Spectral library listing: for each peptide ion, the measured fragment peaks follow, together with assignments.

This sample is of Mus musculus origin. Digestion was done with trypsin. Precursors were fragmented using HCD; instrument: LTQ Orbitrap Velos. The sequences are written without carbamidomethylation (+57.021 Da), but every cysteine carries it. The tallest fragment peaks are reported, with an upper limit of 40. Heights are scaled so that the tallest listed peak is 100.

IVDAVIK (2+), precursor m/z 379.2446
185.165 100 [a2]
286.140 84 [int(VDA)]
545.332 53 [y5]
260.197 51 [y2]
644.399 45 [y6]
129.103 37 [y1-H2O]
147.113 33 [y1]
187.071 28 [int(DA)]
134.994 24
198.004 23
192.016 18
430.303 18 [y4]
385.211 18 [int(VDAV)]
357.214 16
160.043 16
166.966 16
130.087 15 [y1-NH3]
175.119 15
399.227 14 [b4]
144.048 12
213.160 12 [b2]
101.006 12
115.022 12
244.166 11
215.103 11 [int(VD)]
296.050 10
143.118 10
242.187 9 [y2-H2O]
253.950 6
173.129 6
120.081 6
381.042 6
297.045 6
258.144 6
103.022 5
359.266 5 [y3]
187.983 5
251.979 5
224.995 5
102.968 5
Match confidence: 0.99

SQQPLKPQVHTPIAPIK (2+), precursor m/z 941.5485
357.250 100 [y3]
1200.706 79 [y11]
129.102 77 [y1-H2O]
216.099 76 [b2]
339.238 75 [y3-H2O]
183.150 49 [int(PL-CO)]
638.421 49 [y6]
344.156 36 [b3]
769.977 35 [y14(2+)]
101.071 33 [immonium Q]
211.145 30 [int(PL)]
428.287 29 [y4]
876.522 17 [y8]
1244.687 15 [b11]
147.114 13 [y1]
622.846 13 [b11(2+)]
105.067 12
1183.684 12 [y11-NH3]
1539.944 12
836.716 11
110.072 11 [immonium H]
844.474 10
192.015 10
282.183 9 [int(PIA)]
Match confidence: 0.99